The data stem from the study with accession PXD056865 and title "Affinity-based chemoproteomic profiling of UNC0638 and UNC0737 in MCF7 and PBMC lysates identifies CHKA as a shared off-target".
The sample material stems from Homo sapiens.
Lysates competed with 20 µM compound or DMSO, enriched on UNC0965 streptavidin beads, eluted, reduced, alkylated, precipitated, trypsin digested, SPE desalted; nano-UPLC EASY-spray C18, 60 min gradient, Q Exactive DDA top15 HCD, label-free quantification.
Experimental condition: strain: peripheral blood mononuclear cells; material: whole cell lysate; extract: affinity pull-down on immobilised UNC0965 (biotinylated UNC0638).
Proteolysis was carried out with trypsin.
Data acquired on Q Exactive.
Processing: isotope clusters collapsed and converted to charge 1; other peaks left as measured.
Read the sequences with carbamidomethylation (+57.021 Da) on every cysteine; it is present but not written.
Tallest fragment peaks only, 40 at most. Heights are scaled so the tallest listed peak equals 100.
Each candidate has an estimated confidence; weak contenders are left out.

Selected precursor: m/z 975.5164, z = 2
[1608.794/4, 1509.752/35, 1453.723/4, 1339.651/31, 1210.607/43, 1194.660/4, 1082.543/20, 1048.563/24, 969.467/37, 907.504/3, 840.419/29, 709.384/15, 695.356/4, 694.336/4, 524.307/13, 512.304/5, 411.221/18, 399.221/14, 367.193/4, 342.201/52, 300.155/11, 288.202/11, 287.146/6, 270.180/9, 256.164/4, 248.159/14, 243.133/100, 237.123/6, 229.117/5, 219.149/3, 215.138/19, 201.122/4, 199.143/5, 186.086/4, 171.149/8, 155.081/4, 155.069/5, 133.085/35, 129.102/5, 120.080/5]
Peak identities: 248.159 = y2 +TK; 411.221 = y3 +Y; 524.307 = y4 +I; 709.384 = y6 +GQ; 840.419 = y7 +M; 969.467 = y8 +E; 1082.543 = y9 +I; 1210.607 = y11 +GA; 1339.651 = y12 +E; 1509.752 = y14 +GL; 243.133 = b2 +LE; 342.201 = b3 +V; 129.102 = y1-H2O; 215.138 = a2; 171.149 = VV-CO internal; 186.086 = GQ internal; 199.143 = VV internal; 201.122 = EV-CO internal; 229.117 = EV internal; 256.164 = VVG internal; 270.180 = VGL internal; 300.155 = GLE internal; 399.221 = VGLE internal
Shortlist:
1. LEVVGLEGAIEMGQIYTK: 0.99
Modifications: none
Monoisotopic mass: 1949.0180 Da
Mass error: +0.1 ppm
Intensity explained: 79%
Bond coverage: 12 of 17
Protein match: Diacylglycerol kinase alpha (DGKA, P23743)
Taxon: Homo sapiens
Precursor neutral mass: 1949.018 Da
Order taken from the database: L1-E2, G5-L6, G8-A9, G13-Q14, T17-K18